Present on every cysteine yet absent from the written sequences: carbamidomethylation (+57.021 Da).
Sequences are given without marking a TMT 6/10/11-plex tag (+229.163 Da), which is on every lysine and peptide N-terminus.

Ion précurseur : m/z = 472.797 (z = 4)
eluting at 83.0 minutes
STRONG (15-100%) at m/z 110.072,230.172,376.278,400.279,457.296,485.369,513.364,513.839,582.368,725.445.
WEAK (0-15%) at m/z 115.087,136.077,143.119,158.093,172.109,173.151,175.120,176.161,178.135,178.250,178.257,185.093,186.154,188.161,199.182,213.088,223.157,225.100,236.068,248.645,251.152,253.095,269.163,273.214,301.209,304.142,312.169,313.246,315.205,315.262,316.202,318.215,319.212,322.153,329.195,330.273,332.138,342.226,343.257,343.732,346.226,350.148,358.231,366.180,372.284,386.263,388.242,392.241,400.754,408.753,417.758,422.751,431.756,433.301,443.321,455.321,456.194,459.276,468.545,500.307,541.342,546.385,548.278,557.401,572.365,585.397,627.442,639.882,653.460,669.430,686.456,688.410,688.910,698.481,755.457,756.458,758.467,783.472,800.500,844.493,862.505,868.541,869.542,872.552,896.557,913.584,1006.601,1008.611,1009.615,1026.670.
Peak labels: 175.120 [y1 +R] | 329.195 [y3 +PG] | 686.456 [y4 +K] | 343.732 [y4^2] | 800.500 [y5 +N] | 400.754 [y5^2] | 913.584 [y6 +L] | 457.296 [y6^2] | 1026.670 [y7 +I] | 513.839 [y7^2] | 582.368 [y8^2 +H] | 639.882 [y9^2 +D] | 688.410 [y10^2 +P] | 459.276 [y10^3] | 343.257 [b1 +I] | 400.279 [b2 +G] | 513.364 [b3 +I] | 725.445 [b5 +PD] | 862.505 [b6 +H] | 431.756 [b6^2] | 158.093 [y1-17] | 312.169 [y3-17] | 669.430 [y4-17] | 783.472 [y5-17] | 392.241 [y5-17^2] | 896.557 [y6-17] | 844.493 [b6-18] | 422.751 [b6-18^2] | 315.262 [a1] | 372.284 [a2] | 485.369 [a3] | 468.545 [precursor-17^4] | 185.093 [PD-28 internal] | 213.088 [PD internal] | 223.157 [HI-28 internal] | 225.100 [DH-28 internal] | 251.152 [HI internal] | 253.095 [DH internal] | 350.148 [PDH internal] | 366.180 [DHI internal] | 455.321 [KP internal] | 585.397 [LNK internal] | 698.481 [ILNK internal] | 110.072 [immonium H] | 230.172 [whole tag] | 688.910 [y10^2 13C]
Leading candidate: IGIPDHILNKPGR 0.99
Modifications: only the fixed ones; Chemical formula: C80[13C]8H148N22[15N]2O21; Calculated monoisotopic mass: 1887.1460 Da; Explained intensity: 71%; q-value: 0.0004; From protein: Metal dependent phosphohydrolase (Dhaf_0244, B8G0P3); Taxon: Desulfitobacterium hafniense; Measured neutral mass: 1887.159 Da; Order not shown by the fragments: P11-G12

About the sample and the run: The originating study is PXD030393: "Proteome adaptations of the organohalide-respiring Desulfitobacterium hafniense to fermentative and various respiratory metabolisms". Sample: Desulfitobacterium hafniense DCB-2. Recorded for this sample: strain: DCB-2; material: cells; extract: OFF-Gel peptide fraction; fraction: 12. The proteins were cleaved with trypsin. For these measurements the instrument was Orbitrap Fusion Lumos and fragmentation was done by HCD.